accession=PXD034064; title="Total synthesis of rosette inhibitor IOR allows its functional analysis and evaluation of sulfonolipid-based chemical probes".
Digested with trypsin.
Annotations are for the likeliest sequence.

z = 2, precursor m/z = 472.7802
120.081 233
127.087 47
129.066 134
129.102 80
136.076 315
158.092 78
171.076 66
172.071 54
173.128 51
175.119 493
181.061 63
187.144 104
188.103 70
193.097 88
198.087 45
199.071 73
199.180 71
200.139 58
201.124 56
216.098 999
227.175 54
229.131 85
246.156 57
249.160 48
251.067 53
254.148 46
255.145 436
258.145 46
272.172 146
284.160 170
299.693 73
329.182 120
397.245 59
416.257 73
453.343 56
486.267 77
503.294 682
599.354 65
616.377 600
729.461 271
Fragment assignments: 175.119 = y1+ +R; 246.156 = y2+ +A; 416.257 = y4+ +AV; 503.294 = y5+ +S; 616.377 = y6+ +I; 729.461 = y7+ +I; 216.098 = b2+ +TN; 329.182 = b3+ +I; 158.092 = y1-NH3+; 229.131 = y2-NH3+; 486.267 = y5-NH3+; 599.354 = y6-NH3+; 198.087 = b2-H2O+; 199.071 = b2-NH3+; 188.103 = a2+; 173.128 = internal-IS-CO; 199.180 = internal-II-CO; 201.124 = internal-IS; 227.175 = internal-II; 258.145 = internal-SAV
Assignment: TNIISAVAR
Chance of being right: 0.99
Molecular formula: C40H73N13O13 | Theoretical neutral mass: 943.5451 Da | Precursor mass error: +0.8 ppm | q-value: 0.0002 | Residues whose order the peaks leave open: T1-N2, A6-V7